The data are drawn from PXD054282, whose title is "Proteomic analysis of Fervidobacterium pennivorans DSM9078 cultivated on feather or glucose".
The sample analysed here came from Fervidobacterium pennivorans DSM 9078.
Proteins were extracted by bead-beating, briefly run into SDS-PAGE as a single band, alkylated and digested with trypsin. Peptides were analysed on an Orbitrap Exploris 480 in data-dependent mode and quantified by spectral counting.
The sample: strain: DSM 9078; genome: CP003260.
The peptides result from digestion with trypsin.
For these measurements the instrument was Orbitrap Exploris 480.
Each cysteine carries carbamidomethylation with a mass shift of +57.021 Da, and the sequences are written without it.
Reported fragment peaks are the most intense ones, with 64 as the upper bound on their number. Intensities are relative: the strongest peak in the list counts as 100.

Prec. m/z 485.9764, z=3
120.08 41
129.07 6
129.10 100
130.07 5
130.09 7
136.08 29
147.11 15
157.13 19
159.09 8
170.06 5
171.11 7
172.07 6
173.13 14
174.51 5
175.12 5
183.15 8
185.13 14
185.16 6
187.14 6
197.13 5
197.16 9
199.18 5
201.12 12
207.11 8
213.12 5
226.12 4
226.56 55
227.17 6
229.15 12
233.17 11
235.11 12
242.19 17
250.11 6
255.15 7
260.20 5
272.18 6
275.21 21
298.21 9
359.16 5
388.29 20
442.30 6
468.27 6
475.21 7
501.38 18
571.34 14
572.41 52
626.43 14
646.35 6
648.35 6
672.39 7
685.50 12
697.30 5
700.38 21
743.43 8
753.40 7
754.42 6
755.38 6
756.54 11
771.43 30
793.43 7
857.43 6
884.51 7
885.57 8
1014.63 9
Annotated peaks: 147.11 [y1], 275.21 [y2], 388.29 [y3], 501.38 [y4], 572.41 [y5], 685.50 [y6], 756.54 [y7], 885.57 [y8], 1014.63 [y9], 242.19 [b2], 442.30 [b4], 571.34 [b5], 700.38 [b6], 771.43 [b7], 884.51 [b8], 129.10 [y1-H2O], 130.09 [y1-NH3], 753.40 [b7-H2O], 743.43 [a7], 298.21 [int IAI]
Suggested sequence: KITVEEAIAILKK
Assignment confidence: 99%
Modified residues: none; Formula: C67H122N16O19; Monoisotopic mass: 1454.9072 Da; Intensity explained: 48%; Bond coverage: 10 of 12; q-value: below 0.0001; From protein: DUF2089 domain-containing protein (Ferpe_0358, H9UAF5); Protein positions: 109-121; Observed mass: 1454.907 Da; Order not fixed by the main ion series: K1-I2, T3-V4